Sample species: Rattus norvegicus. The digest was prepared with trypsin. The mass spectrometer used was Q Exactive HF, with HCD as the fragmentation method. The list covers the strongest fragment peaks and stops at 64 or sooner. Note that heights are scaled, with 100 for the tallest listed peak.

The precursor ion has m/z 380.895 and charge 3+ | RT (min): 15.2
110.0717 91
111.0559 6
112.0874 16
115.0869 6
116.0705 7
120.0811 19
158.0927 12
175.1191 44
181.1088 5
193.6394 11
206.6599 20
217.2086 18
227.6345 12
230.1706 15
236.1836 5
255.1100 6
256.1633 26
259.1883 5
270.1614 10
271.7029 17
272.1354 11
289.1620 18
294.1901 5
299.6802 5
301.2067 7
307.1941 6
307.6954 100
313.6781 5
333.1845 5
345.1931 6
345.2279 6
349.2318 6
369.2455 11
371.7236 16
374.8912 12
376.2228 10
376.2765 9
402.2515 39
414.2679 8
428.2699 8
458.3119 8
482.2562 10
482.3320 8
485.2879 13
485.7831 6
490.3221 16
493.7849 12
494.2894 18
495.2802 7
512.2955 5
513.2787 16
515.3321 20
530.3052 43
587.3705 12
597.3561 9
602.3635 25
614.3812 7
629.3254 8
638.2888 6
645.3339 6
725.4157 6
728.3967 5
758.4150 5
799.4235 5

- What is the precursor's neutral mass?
  That works out to 1139.663 Da: (m/z − 1.00728) × 3.

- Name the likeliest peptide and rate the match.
  [+229.1629]-ATHSGLGLR
Conf.: 99%

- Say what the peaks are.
  y1	175.1191
y3	345.2279
y4	458.3119
y5	515.3321
y6	602.3635
b1	301.2067
b2	402.2515
b3²⁺	270.1614
b4²⁺	313.6781
y1-NH3	158.0927
b5-H2O²⁺	333.1845
precursor-H2O³⁺	374.8912
Imm-H	110.0717
Imm-R-NH3	112.0874
tag ion	230.1706